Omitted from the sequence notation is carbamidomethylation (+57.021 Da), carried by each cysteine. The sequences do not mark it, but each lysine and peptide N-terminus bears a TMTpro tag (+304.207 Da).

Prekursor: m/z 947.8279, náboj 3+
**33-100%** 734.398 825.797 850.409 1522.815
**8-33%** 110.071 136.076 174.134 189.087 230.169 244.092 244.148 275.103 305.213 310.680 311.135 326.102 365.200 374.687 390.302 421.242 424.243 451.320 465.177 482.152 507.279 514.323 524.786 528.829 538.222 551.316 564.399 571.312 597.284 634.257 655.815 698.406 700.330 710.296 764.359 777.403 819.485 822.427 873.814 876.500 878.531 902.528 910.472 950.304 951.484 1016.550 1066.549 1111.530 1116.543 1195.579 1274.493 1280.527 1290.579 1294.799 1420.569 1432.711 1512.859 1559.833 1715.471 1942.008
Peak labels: y_1+ +K (451.320), y_2+ +L (564.399), b_2+ +DS (507.279), b_4+ +LN (734.398), intact tag (305.213)
Top hit: DSLNIVMDQGDTPTLEEDLK - weak

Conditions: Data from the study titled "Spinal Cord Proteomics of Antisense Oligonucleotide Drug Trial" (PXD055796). Sample organism: Homo sapiens. Sample details: run type: fraction series; material: spinal cord tissue; extract: high-pH reversed-phase peptide fraction; fraction: 55. enzyme=trypsin. Instrument used: Orbitrap Astral. Fragmentation used: HCD.